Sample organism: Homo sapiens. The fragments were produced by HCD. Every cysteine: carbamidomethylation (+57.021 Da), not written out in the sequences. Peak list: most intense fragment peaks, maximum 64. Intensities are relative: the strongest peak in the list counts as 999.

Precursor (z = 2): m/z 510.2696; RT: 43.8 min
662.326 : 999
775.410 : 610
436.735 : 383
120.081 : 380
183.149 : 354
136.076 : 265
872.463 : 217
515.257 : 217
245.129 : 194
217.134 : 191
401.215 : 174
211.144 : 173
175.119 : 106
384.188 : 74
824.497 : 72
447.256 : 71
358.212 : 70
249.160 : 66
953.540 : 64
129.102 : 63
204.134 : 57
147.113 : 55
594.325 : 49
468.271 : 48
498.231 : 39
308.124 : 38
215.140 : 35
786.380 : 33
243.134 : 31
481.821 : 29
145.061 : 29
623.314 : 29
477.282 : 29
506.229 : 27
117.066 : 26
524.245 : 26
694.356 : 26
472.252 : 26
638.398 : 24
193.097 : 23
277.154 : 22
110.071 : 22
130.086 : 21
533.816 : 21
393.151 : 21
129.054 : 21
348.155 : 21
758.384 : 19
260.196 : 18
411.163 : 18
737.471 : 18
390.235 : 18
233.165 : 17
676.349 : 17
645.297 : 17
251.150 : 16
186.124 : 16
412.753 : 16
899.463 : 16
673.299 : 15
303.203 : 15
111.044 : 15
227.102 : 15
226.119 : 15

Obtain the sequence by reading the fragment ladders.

The neutral mass of the precursor (m/z 510.2696, 2+) is 1018.525 Da.

From a start of water plus a proton (19.018), the y ions read from the C-terminal end:
y1 175.119: +156.101 = R
y3 401.215: +226.096 = a gap consistent with E + P
y4 515.257: +114.042 = N
y5 662.326: +147.069 = F
y6 775.410: +113.084 = L/I
y7 872.463: +97.053 = P
Intact peptide (MH+) less the final y ion: 147.07 = F

b series, reading in from the N-terminus, initial value a proton (1.007):
b2 245.129: +244.122 = a gap consistent with F + P, or L/I + M
b3 358.212: +113.083 = L/I

What the steps support is FPLFN(226.096 Da)R; they leave the rest open. L = Leu or Ile.

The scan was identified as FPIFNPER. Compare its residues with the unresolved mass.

226.096 Da is PE, whose residues add up to 226.095.
Total: 1018.524 Da calculated, 1018.525 Da from the precursor.

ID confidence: 99%
Ion assignments: {"y1": 175.12, "y3": 401.22, "y4": 515.26, "y5": 662.33, "y6": 775.41, "y7": 872.46, "y7²⁺": 436.74, "b2": 245.13, "b3": 358.21, "y3-NH3": 384.19, "y4-NH3": 498.23, "y5-NH3": 645.30, "y6-NH3": 758.38, "a2": 217.13, "int PI-CO": 183.15, "int PI": 211.14, "int PE": 227.10, "Imm-F": 120.08}